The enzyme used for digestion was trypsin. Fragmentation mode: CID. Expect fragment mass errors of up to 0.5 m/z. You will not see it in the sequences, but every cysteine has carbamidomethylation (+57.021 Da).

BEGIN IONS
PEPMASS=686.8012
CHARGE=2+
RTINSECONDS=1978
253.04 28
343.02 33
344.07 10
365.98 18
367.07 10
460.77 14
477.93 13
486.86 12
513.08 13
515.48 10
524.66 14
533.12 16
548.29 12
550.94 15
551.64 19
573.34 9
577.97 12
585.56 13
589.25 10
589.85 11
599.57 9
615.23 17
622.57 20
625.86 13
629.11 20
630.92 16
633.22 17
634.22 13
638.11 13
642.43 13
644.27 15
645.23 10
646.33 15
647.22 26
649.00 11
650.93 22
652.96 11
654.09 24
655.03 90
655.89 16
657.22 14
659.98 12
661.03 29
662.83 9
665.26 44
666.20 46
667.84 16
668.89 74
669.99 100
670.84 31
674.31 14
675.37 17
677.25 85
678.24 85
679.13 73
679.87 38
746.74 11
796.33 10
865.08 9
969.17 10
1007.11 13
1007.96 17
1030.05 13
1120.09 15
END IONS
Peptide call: DHIM[Oxidation]TDWDAPR
Chance of being right: 99%
Other candidates: n/a
Modifications: oxidation on M4
Chemical formula: C58H85N17O20S
Calculated mass: 1371.5877 Da
Matched intensity: 9%
Bond coverage: 6 of 10
Observed mass: 1371.588 Da
Residues the ladder does not order: T5-D6, W7-D8, A9-R11
Fragment assignments: y3 343.02 | y5 644.27 | y8 1007.11 | y10(2+) 629.11 | b2 253.04 | b3 365.98 | b4 513.08